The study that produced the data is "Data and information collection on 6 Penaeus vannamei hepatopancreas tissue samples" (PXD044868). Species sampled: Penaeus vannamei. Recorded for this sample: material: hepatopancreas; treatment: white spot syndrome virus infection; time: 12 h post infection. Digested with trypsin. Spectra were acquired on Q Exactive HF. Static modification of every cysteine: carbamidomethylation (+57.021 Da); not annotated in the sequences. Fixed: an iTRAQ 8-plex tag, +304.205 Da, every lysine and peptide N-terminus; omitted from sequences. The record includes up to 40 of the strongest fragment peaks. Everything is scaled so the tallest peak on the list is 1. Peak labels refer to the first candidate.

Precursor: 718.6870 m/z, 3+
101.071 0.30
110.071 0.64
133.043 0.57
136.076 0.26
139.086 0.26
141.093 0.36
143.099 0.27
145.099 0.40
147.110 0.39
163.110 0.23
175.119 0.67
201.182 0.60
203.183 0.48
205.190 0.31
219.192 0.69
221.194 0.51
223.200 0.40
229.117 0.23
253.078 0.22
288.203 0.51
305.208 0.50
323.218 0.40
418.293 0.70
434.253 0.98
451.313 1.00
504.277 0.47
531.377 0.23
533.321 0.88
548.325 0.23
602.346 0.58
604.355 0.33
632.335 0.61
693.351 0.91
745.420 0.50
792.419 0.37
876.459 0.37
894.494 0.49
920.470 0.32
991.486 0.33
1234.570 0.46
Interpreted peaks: 101.071 (imm. Q), 133.043 (imm. C(cam)), 175.119 (y1+), 288.203 (y2+), 434.253 (b1+), 504.277 (y4+), 533.321 (b2+), 632.335 (y5+), 693.351 (b3+), 745.420 (y6+), 792.419 (b4+), 876.459 (y7+), 920.470 (b5+), 991.486 (y8+), 1234.570 (y11+)
Sequence: EVCVQGGEDMLQSEIR (0.99)
Chemical formula: C81[13C]7H148N25[15N]O32S2 | Protein's organism: Penaeus vannamei | Observed mass: 2153.039 Da | Order not fixed by the main ion series: G6-E8, S13-E14